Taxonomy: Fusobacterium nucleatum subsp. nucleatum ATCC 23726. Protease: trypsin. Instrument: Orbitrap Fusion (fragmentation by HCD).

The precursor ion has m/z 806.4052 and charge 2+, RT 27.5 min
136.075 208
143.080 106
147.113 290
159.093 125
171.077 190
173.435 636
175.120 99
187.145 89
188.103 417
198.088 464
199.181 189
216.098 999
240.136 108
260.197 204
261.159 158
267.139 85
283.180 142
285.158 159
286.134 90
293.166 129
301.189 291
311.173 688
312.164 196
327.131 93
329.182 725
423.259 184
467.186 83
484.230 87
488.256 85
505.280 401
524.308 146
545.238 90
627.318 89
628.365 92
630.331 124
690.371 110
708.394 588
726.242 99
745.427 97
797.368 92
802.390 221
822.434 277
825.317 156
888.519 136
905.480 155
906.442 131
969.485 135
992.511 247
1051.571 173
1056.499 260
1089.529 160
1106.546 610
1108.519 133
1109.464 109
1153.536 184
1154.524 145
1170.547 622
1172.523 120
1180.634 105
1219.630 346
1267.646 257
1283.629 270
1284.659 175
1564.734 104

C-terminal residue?
The residue is lysine (K).

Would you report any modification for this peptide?
Yes. Modification(s): oxidation on M7.

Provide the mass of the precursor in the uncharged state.
The m/z less the proton mass (1.00728), all multiplied by 2, is 1610.796 Da.

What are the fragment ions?
  136.075 imm(Y)
  147.113 y1
  188.103 a2
  198.088 b2-H2O
  216.098 b2
  260.197 y2
  301.189 a3
  311.173 b3-H2O
  329.182 b3
  423.259 y3
  524.308 y4
  708.394 y6
  822.434 y7
  992.511 y9-CH4SO
  1056.499 y9
  1106.546 y10-CH4SO
  1170.547 y10
  1172.523 b11-NH3
  1219.630 y11-CH4SO
  1283.629 y11

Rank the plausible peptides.
NTLINSM(+15.99)NPSTYLK (confidence 0.99)

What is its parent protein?
Creatinase (HMPREF0397_1178, D5RD93), residues 280 to 293.

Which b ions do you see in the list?
b2 and b3.

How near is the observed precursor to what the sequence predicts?
The mass error is -1.0 ppm, as the calculated m/z is 806.4060.